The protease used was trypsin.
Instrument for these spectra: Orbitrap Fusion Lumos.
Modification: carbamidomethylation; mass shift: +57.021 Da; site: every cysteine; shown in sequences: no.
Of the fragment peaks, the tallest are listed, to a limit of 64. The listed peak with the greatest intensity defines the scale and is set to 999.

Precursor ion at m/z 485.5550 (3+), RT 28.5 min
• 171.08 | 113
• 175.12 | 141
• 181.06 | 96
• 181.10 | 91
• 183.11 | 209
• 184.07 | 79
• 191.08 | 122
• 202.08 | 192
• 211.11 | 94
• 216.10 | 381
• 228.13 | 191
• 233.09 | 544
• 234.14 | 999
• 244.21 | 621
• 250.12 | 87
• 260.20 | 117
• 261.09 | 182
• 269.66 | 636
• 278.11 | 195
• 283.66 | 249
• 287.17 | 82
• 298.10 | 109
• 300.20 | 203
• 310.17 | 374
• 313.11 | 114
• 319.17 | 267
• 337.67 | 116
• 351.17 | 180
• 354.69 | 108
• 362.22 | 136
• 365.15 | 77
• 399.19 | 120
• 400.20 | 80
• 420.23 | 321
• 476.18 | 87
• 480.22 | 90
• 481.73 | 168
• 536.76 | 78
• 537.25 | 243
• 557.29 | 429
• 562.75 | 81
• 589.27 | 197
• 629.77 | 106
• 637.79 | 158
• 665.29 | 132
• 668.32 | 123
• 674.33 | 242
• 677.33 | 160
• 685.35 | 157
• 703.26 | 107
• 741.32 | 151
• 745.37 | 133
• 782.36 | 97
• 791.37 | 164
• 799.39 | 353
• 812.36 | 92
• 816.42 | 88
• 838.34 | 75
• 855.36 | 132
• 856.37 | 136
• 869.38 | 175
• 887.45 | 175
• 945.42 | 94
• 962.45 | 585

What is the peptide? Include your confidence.
1) YNSQYNQHCLK (prob. 99%)

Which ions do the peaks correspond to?
962.45  y7+
557.29  y4+
799.39  y6+
420.23  y3+
537.25  y8-NH3++
589.27  y9++
278.11  b2+
261.09  b2-NH3+
481.73  y7++
637.79  y10-NH3++
685.35  y5+
668.32  y5-NH3+
260.20  y2+
782.36  y6-NH3+
945.42  y7-NH3+
476.18  b4-NH3+
250.12  a2+
400.20  y6++
365.15  b3+

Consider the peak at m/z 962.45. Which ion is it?
The ion observed at m/z 962.45 is y7+. It represents the last 7 residues (YNQHCLK), charge 1+.